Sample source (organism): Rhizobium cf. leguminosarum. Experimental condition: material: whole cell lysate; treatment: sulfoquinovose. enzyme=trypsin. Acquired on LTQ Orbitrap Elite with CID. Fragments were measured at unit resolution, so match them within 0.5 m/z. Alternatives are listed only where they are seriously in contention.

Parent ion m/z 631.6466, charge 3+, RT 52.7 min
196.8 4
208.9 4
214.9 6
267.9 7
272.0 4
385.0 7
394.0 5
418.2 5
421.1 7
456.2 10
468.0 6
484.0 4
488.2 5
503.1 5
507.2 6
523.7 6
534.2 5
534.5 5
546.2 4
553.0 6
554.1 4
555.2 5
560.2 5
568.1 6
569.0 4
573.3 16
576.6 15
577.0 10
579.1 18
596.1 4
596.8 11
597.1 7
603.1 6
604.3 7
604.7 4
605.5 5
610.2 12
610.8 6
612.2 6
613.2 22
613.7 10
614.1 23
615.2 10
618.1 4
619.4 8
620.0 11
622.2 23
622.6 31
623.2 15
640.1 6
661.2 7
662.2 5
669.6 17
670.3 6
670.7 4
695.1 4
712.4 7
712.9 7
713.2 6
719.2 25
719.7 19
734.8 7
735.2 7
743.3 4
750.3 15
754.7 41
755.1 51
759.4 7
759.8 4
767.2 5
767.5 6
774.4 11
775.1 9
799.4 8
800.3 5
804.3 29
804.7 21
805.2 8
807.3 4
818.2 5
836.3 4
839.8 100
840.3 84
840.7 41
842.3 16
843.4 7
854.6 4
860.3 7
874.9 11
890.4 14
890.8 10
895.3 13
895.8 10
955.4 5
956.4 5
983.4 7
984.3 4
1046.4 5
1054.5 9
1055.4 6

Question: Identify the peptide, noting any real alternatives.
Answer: LTAVAVDAVDM[Oxidation]TGADKDGK
Confidence: high, 99%
Other possibilities: none found

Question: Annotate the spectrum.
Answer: y11++ (576.6) | y13++ (669.6) | y14++ (719.2) | y15++ (755.1) | y16++ (804.3) | y17++ (839.8) | y18++ (890.4) | b5 (456.2) | b10 (955.4) | y8-NH3 (774.4)

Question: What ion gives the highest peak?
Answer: mz=839.8; ion=y17++; description=the last 17 residues (AVAVDAVDMTGADKDGK), charge 2+

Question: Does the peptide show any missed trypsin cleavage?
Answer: Count: 1. Location: after K16.

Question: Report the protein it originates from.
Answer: Parvulin-like PPIase (A4U53_19365, A0A179BTJ8, Rhizobium leguminosarum), residues 410 to 428; number of other genes with the same peptide: 8.